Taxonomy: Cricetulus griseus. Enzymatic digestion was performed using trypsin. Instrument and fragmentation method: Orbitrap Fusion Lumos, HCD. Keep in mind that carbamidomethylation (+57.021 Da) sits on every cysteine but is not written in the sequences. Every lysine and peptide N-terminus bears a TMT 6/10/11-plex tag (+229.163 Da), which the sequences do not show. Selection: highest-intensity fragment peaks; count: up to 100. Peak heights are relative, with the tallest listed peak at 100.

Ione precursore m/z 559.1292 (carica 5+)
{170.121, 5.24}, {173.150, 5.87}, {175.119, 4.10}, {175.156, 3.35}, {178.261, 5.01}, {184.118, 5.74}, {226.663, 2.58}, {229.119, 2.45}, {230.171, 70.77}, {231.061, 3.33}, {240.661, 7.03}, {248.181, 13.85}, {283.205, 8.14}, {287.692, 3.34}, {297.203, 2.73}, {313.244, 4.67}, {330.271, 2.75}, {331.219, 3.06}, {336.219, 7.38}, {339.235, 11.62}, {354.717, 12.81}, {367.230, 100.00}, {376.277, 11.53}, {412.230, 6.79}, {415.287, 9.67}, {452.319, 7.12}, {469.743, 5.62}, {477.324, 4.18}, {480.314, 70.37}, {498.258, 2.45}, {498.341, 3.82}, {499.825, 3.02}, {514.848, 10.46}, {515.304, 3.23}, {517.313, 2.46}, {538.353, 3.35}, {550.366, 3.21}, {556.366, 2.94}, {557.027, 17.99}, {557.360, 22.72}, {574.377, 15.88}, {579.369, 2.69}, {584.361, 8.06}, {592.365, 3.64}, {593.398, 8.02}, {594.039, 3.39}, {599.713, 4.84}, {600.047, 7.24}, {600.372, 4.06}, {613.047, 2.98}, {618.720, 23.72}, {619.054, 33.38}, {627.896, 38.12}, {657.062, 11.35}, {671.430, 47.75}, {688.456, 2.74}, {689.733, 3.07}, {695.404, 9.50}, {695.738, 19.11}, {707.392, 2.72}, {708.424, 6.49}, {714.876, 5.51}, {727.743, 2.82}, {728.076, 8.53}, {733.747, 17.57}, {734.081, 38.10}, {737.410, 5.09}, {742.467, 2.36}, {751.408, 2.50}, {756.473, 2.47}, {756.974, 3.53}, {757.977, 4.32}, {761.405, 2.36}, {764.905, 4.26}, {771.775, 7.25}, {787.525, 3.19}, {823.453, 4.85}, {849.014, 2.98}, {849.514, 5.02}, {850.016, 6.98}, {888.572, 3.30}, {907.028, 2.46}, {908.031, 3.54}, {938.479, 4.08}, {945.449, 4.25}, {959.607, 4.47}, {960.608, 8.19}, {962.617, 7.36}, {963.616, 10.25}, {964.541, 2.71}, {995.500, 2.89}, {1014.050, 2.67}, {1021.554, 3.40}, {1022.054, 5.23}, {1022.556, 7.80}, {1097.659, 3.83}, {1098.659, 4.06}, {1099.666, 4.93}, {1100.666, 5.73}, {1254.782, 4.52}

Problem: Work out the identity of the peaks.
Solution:
- 376.277: y1
- 477.324: y2
- 574.377: y3
- 287.692: y3++
- 671.430: y4
- 336.219: y4++
- 514.848: y5++
- 579.369: y6++
- 1254.782: y7
- 627.896: y7++
- 557.027: y9+++
- 599.713: y10+++
- 618.720: y11+++
- 657.062: y12+++
- 695.404: y13+++
- 733.747: y14+++
- 367.230: b1
- 184.118: b1++
- 480.314: b2
- 240.661: b2++
- 593.398: b3
- 297.203: b3++
- 708.424: b4
- 354.717: b4++
- 823.453: b5
- 412.230: b5++
- 938.479: b6
- 469.743: b6++
- 995.500: b7
- 498.258: b7++
- 556.366: y3-H2O
- 339.235: a1
- 452.319: a2
- 229.119: LD internal
- 231.061: DD internal
- 415.287: GK internal
- 584.361: KPE internal
- 600.372: GQGK internal
- 230.171: whole tag
- 557.360: y9+++ iso1
- 600.047: y10+++ iso1
- 619.054: y11+++ iso1
- 695.738: y13+++ iso1
- 734.081: y14+++ iso1

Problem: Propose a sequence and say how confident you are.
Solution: {"HLLDDDGQGKPEKPPTK": "99%"}